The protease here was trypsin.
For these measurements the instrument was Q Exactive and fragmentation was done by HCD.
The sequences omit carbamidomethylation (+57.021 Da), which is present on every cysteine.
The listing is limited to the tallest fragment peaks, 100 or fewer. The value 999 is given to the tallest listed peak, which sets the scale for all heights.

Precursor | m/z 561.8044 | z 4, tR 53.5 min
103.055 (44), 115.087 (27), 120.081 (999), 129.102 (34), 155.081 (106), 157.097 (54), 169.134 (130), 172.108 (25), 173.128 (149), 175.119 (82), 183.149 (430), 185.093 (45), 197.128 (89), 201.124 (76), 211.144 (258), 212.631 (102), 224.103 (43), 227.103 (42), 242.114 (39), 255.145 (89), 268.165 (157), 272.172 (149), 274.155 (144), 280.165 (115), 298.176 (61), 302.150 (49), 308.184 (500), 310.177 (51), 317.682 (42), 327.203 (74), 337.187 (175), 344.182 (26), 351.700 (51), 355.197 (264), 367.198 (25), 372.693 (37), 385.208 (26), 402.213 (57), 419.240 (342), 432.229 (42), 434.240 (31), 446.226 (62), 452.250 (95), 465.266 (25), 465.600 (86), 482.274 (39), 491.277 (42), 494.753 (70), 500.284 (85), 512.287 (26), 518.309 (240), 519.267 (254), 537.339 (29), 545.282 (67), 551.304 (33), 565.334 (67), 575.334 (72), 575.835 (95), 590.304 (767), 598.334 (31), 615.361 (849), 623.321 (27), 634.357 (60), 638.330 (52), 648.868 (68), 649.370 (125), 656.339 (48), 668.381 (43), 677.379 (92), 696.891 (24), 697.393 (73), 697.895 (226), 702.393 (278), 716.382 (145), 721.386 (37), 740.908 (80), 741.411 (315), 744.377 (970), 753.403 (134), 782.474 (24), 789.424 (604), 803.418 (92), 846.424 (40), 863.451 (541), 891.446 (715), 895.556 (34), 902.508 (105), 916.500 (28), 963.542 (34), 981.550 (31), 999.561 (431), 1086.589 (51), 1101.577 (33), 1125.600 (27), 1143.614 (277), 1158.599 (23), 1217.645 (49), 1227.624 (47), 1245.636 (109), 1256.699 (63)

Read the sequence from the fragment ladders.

The 4+ precursor at m/z 561.8044 corresponds to a neutral mass of 2243.188 Da.

y series | from C-terminus | start H2O + H+ (19.018):
y1 175.119: +156.101 = R
y2 272.172: +97.053 = P
y3 419.240: +147.068 = F
y4 518.309: +99.069 = V
y5 615.361: +97.052 = P
y6 702.393: +87.032 = S
y7 789.424: +87.031 = S
y8 902.508: +113.084 = L/I
y9 999.561: +97.053 = P
y10 1086.589: +87.028 = S
y11 1143.614: +57.025 = G
y12 1256.699: +113.085 = L/I
The whole peptide (MH+) lies 987.50 above the last y ion, matching a stretch that the mass alone does not identify

Start at 1.007 (a proton) and follow the b series from the N-terminus:
b 519.267: +518.260 = a stretch that the mass alone does not identify
b 590.304: +71.037 = A
b 744.377: +154.073 = a gap consistent with G + P
b 891.446: +147.069 = F
b 1101.577: +210.131 = a gap consistent with L/I + P
b 1158.599: +57.022 = G
b 1245.636: +87.037 = S

From b 891.446, y 1256.699 and the neutral mass: 97.06 = P

Together the steps give [gap 518.260]A[gap 154.073]FPLGSPLSSPVFPR, with each open stretch written as its mass. Mass does not tell L from I, so L stands for either.

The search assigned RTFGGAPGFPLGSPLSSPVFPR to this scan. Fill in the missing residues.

518.260 Da is RTFGG, whose residues add up to 518.260.
154.073 Da is PG, whose residues add up to 154.074.
Its calculated mass is 2243.185 Da, and the precursor gives 2243.188.

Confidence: 0.99
Peak assignments:
120.081	immonium F
155.081	int(PG)
157.097	int(SP-CO)
169.134	int(PV-CO)
173.128	int(LS-CO)
175.119	y1
183.149	int(PL-CO)
185.093	int(SP)
197.128	int(PV)
201.124	int(LS)
211.144	int(PL)
224.103	int(GSP-H2O)
242.114	int(GSP)
255.145	y2-NH3
268.165	int(PLG)
272.172	y2
280.165	int(SPL-H2O)
298.176	int(SPL)
302.150	int(PGF)
308.184	y5 2+
344.182	b7 2+
351.700	y6 2+
355.197	int(PLGS)
372.693	b8 2+
385.208	int(SPLS)
402.213	y3-NH3
419.240	y3
446.226	b9 2+
452.250	int(PLGSP)
491.277	y9-H2O 2+
494.753	b10 2+
500.284	y9 2+
512.287	int(PGFPL)
518.309	y4
519.267	b5
565.334	int(PLGSPL)
590.304	b6
598.334	y5-NH3
615.361	y5
623.321	b13 2+
677.379	y13 2+
702.393	y6
716.382	a8
744.377	b8
789.424	y7
863.451	a9
891.446	b9
902.508	y8
981.550	y9-H2O
999.561	y9
1086.589	y10
1101.577	b11
1125.600	y11-H2O
1143.614	y11
1158.599	b12
1217.645	a13
1227.624	b13-H2O
1245.636	b13
1256.699	y12